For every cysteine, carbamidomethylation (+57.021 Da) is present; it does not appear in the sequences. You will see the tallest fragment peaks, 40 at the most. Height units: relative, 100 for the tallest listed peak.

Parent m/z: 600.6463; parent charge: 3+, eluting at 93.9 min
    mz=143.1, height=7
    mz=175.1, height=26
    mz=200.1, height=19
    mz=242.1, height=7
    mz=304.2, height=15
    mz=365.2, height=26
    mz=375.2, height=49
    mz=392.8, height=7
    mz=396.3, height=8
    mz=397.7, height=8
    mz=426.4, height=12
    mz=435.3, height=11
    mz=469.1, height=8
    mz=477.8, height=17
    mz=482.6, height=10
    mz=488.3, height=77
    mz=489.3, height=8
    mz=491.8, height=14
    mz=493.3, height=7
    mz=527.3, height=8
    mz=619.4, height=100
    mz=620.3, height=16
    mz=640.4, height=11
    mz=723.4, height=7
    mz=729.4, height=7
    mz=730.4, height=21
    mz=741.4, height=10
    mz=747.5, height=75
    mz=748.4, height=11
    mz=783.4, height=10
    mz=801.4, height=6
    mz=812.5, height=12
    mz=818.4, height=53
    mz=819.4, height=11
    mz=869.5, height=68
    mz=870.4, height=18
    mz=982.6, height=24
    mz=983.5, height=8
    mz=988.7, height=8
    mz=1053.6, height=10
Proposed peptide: GAIHNFTAGLAQMLAER [secure]
Mods: none; Molecular formula: C78H126N24O23S; Monoisotopic mass: 1798.9148 Da; Share of listed intensity explained: 86%; Cleavages seen: 13 of 16; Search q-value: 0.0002; Neutral mass: 1798.917 Da; Stretches of unproven order: G1-I3, H4-N5
Peaks accounted for:
  175.1 y1
  242.1 b3
  304.2 y2
  375.2 y3
  397.7 b8-H2O++
  426.4 b9-H2O++
  435.3 b9++
  488.3 y4
  489.3 y4 isotope
  491.8 b10++
  493.3 b5
  527.3 b11++
  619.4 y5
  620.3 y5 isotope
  640.4 b6
  723.4 b7-H2O
  729.4 y6-H2O
  730.4 y6-NH3
  741.4 b7
  747.5 y6
  748.4 y6 isotope
  801.4 y7-NH3
  812.5 b8
  818.4 y7
  819.4 y7 isotope
  869.5 b9
  870.4 b9 isotope
  982.6 b10
  983.5 b10 isotope
  988.7 y9
  1053.6 b11

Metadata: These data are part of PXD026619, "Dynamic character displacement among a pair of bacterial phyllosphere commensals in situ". Organisms in this study: Rhizobium sp. Leaf68 and Sphingomonas sp. Leaf257. For digestion, trypsin was used. Recorded with HCD fragmentation (instrument: Orbitrap Fusion). MS2 resolution: low (0.5 m/z tolerance).